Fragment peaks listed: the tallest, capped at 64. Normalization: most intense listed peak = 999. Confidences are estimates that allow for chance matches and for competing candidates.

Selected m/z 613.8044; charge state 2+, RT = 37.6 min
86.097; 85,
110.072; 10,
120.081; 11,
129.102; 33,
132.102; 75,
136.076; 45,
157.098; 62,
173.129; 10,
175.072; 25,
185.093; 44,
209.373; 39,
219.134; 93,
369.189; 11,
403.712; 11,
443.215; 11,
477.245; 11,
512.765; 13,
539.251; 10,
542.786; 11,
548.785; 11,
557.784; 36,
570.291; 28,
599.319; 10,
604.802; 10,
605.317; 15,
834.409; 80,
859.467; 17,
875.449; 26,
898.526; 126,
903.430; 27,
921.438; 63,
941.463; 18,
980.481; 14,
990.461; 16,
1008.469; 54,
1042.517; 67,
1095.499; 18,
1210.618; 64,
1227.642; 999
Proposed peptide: SPTQRTYSSSL, 99%
Modified residues: none; Elemental formula: C51H83N15O20; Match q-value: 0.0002; Species: Homo sapiens; Precursor neutral mass: 1225.594 Da; Order not shown by the fragments: S1-P2, Q4-R5, T6-Y7
Marked peaks: immonium L/I 86.097, y1 132.102, immonium Y 136.076, a2 157.098, b2 185.093, y2 219.134, y9-H2O(2+) 512.765, b10-H2O(2+) 539.251, b5 570.291, precursor-H2O(2+) 604.802, b7 834.409, b8-H2O 903.430, b8 921.438, y8 941.463, a9 980.481, b9-H2O 990.461, b9 1008.469, y9 1042.517, b10 1095.499

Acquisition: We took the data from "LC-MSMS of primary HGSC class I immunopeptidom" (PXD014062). The origin of the sample is Homo sapiens. The sample: material: ovarian tumor tissue; clinical group: high-grade serous ovarian carcinoma; extract: MHC class I immunoprecipitated peptides (W6/32). Enzyme field: none; sample not digested. Instrument used: Q Exactive HF.